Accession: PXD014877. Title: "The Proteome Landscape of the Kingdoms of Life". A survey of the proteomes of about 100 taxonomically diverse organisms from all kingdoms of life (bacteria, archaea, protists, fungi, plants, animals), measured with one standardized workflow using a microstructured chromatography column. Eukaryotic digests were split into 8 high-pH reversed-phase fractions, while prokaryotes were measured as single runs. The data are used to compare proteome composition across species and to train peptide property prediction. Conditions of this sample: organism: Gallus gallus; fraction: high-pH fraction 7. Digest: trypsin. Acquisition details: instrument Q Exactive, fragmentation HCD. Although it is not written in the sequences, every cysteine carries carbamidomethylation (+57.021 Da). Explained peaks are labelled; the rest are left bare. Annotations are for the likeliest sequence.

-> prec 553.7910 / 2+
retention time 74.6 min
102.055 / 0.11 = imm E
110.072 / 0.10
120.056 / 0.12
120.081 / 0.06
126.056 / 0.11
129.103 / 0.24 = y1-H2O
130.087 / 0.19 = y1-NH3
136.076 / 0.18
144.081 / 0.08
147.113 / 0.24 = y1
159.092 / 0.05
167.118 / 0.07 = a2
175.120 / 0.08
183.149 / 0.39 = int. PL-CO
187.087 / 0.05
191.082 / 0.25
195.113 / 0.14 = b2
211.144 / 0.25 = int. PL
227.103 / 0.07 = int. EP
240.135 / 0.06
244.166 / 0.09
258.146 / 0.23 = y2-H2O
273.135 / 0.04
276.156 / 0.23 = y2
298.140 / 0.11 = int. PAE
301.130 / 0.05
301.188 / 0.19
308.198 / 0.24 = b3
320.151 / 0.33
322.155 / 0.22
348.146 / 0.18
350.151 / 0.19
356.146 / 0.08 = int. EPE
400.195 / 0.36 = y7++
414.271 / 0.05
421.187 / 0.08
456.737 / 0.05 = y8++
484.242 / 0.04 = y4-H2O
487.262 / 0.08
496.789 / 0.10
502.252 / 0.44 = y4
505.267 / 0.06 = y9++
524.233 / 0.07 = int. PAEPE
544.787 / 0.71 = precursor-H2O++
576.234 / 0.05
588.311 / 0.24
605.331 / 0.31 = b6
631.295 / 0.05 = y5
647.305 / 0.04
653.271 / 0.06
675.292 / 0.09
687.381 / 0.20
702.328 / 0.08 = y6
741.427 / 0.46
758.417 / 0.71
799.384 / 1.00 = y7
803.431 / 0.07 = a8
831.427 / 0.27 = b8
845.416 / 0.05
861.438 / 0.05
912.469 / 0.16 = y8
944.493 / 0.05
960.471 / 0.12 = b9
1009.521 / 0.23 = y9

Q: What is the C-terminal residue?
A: Residue: lysine (K).

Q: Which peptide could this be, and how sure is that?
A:
#1 PPLPAEPEEK | confident, 99%

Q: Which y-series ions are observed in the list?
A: y1, y2, y4, y5, y6, y7, y8 and y9.

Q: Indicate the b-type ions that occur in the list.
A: b2, b3, b6, b8 and b9.

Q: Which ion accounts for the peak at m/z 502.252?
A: m/z 502.252, ion y4, the last 4 residues (PEEK), charge 1+.

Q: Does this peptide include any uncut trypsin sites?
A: Zero missed sites.